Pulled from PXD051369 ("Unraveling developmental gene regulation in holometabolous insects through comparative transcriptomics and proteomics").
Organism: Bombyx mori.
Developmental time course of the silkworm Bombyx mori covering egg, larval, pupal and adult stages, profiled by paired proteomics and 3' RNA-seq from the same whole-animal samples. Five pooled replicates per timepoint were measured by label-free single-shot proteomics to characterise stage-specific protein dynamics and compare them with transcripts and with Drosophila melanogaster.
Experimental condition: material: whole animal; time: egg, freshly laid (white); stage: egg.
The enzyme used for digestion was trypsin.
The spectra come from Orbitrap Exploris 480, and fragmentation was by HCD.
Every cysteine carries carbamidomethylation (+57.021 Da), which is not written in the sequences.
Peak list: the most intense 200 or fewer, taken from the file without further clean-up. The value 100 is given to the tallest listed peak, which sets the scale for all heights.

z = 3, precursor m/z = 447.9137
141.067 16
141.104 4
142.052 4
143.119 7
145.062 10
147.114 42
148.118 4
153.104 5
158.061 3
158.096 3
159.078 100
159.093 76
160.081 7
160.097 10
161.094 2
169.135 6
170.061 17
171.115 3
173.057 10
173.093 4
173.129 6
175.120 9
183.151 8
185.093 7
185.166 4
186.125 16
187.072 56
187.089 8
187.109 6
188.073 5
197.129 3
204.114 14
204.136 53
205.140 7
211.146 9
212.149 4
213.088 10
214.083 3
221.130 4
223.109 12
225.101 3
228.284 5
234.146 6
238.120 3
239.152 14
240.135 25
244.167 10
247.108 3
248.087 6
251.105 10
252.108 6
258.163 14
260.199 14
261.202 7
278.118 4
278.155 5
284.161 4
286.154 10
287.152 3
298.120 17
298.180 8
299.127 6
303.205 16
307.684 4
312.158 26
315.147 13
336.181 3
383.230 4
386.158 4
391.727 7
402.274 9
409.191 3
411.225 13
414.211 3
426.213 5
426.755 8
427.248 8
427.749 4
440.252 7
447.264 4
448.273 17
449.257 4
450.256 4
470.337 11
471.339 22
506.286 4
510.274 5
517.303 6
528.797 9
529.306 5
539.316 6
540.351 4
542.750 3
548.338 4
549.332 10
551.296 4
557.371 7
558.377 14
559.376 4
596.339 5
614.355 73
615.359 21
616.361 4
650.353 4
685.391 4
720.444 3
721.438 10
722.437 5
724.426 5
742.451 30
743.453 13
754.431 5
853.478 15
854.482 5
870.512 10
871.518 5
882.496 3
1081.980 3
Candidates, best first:
* DAVWQKPDVVGK (confidence 0.99)
Molecular formula: C61H96N16O18
Precursor mass error: +7.8 ppm
Matched intensity: 57%
Backbone bonds with an ion: 10 of 11
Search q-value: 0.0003
Species: Bombyx mori
Measured neutral mass: 1340.719 Da
Peaks accounted for:
| m/z | ion |
|---|---|
| 143.119 | internal AV-28 |
| 147.114 | y1 |
| 148.118 | y1 13C |
| 159.078 | a2 |
| 159.093 | W immonium |
| 160.081 | a2 13C |
| 160.097 | W immonium 13C |
| 171.115 | internal AV |
| 185.093 | internal PD-28 |
| 186.125 | y2-18 |
| 187.072 | b2 |
| 187.109 | y2-17 |
| 188.073 | b2 13C |
| 204.136 | y2 |
| 205.140 | y2 13C |
| 213.088 | internal PD |
| 287.152 | internal WQ-28 |
| 303.205 | y3 |
| 307.684 | y6(2+) |
| 312.158 | internal PDV |
| 315.147 | internal WQ |
| 402.274 | y4 |
| 411.225 | internal PDVV |
| 426.755 | y8-18(2+) |
| 427.248 | y8-17(2+) |
| 427.749 | y8-17(2+) 13C |
| 440.252 | internal KPDV |
| 517.303 | y5 |
| 528.797 | y9(2+) |
| 596.339 | y6-18 |
| 614.355 | y6 |
| 615.359 | y6 13C |
| 616.361 | y6 13C2 |
| 742.451 | y7 |
| 743.453 | y7 13C |
| 853.478 | y8-17 |
| 854.482 | y8-17 13C |
| 870.512 | y8 |
| 871.518 | y8 13C |